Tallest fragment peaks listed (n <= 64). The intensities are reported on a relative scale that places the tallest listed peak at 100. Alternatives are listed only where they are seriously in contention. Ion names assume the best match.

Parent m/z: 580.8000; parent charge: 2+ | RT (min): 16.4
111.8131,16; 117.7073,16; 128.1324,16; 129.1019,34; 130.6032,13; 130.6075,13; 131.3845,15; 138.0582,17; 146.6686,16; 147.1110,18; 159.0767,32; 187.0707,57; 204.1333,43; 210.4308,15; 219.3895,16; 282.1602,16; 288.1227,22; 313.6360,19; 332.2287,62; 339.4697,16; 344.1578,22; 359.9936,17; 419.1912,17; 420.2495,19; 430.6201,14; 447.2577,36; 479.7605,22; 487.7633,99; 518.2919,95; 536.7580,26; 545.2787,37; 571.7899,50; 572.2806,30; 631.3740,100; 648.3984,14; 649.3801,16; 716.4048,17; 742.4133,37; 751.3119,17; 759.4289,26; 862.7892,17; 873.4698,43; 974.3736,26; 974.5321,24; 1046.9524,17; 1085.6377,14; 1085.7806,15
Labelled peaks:
* 129.1019 = y1-H2O
* 147.1110 = y1
* 159.0767 = a2
* 187.0707 = b2
* 204.1333 = y2
* 288.1227 = b3
* 332.2287 = y3
* 344.1578 = int(TNQ)
* 447.2577 = y4
* 487.7633 = y9²⁺
* 518.2919 = y5
* 536.7580 = y10-NH3²⁺
* 545.2787 = y10²⁺
* 571.7899 = precursor-H2O²⁺
* 572.2806 = precursor-NH3²⁺
* 631.3740 = y6
* 742.4133 = y7-NH3
* 759.4289 = y7
* 873.4698 = y8
* 974.5321 = y9
ID: ADTNQLADKGK
Posterior probability: 0.99
Chemical formula: C47H81N15O19
Calculated mass: 1159.5833 Da
Mass error: +1.8 ppm
Bond coverage: 10 of 10

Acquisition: The origin of the sample is Homo sapiens. The digestion used trypsin. Which fragmentation method? HCD.